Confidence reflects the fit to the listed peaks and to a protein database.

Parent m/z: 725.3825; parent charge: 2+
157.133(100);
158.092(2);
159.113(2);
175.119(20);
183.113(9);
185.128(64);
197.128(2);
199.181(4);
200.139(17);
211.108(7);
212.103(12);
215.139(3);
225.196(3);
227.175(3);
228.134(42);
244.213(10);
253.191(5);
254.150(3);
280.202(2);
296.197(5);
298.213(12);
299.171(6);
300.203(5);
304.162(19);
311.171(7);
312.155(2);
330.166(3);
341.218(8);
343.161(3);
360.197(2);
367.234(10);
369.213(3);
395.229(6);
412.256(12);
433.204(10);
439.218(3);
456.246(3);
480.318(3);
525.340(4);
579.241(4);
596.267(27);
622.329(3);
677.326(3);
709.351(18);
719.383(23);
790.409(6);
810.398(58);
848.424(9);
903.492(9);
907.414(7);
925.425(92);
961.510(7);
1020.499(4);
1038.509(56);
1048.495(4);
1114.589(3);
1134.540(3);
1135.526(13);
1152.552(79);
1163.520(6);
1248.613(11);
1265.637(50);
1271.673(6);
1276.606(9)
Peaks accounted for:
y1+ +R 175.119
y2+ +E 304.162
y3+ +E 433.204
y4+ +Y 596.267
y5+ +L 709.351
y6+ +T 810.398
y7+ +D 925.425
y8+ +L 1038.509
y9+ +N 1152.552
y10+ +L 1265.637
b2+ +AI 185.128
b3+ +L 298.213
b4+ +N 412.256
b5+ +L 525.340
y1-NH3+ 158.092
y4-NH3+ 579.241
y7-H2O+ 907.414
y8-H2O+ 1020.499
y9-H2O+ 1134.540
y9-NH3+ 1135.526
y10-NH3+ 1248.613
b3-H2O+ 280.202
b4-NH3+ 395.229
a2+ 157.133
internal TL-H2O 197.128
internal IL-CO 199.181
internal LN-CO 200.139
internal TL 215.139
internal IL 227.175
internal LN 228.134
internal LDT-H2O 312.155
internal LDT 330.166
internal ILN 341.218
internal NLD 343.161
internal LNLD 456.246
Suggested sequence: AILNLDTLYEER
Certainty: 99%
Elemental formula: C64H104N16O22; Theoretical neutral mass: 1448.7511 Da; Backbone bonds with an ion: 10 of 11; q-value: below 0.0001; Protein: Heat shock protein 70, putative (EHI_197860, C4M8K8); Residues whose order the peaks leave open: A1-I2

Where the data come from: Taxonomy: Entamoeba histolytica HM-1:IMSS. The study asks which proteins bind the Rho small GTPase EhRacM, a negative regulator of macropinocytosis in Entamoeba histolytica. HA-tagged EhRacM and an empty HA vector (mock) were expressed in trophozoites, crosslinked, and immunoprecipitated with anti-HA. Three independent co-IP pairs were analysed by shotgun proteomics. Sample details: strain: HM-1:IMSS; material: trophozoites; genotype: empty vector (pEhEx-HA mock); treatment: DSP crosslinking; medium: BIS medium; extract: anti-HA co-immunoprecipitation eluate. Protease for the digest: trypsin. What were the spectra measured on? Orbitrap Fusion Lumos.